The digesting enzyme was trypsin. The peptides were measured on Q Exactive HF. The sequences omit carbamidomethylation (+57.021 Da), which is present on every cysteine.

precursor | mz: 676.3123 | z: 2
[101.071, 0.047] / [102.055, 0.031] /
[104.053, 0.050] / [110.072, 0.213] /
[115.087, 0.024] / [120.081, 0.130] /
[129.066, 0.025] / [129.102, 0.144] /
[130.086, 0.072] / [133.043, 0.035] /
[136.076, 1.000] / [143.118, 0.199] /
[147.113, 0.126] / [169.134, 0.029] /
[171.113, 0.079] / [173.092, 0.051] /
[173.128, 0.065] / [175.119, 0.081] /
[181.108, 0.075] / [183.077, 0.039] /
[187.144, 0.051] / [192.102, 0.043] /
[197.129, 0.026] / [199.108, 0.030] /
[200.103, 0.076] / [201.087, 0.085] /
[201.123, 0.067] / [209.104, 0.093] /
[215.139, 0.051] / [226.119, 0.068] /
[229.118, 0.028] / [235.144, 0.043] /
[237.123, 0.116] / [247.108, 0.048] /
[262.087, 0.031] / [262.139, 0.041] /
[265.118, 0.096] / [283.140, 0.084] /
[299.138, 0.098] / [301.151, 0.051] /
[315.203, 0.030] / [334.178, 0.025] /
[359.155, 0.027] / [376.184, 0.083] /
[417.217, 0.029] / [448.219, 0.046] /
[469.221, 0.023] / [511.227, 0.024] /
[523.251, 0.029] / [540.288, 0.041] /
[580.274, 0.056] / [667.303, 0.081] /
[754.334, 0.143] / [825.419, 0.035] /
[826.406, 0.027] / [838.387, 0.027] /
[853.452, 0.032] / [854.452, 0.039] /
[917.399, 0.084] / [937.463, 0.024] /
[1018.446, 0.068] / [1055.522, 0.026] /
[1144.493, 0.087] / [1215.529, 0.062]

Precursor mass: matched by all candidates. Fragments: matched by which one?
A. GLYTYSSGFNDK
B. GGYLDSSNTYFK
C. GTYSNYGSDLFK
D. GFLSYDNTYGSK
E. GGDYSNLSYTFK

A, namely GLYTYSSGFNDK. Compare the matched b and y ions: 11 for A, 1 for B, 1 for C, 1 for D and 1 for E.

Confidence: very high
Fragment ions:
136.076 → Imm-Y
143.118 → a_2
129.102 → y_1-H2O
754.334 → y_7
120.081 → Imm-F
147.113 → y_1
237.123 → int. YT-CO
265.118 → int. YT
917.399 → y_8
376.184 → y_3
667.303 → y_6
171.113 → b_2
130.086 → y_1-NH3
1018.446 → y_9
580.274 → y_5
247.108 → int. YT-H2O
262.139 → y_2
523.251 → y_4
417.217 → b_4-H2O
359.155 → y_3-NH3
334.178 → b_3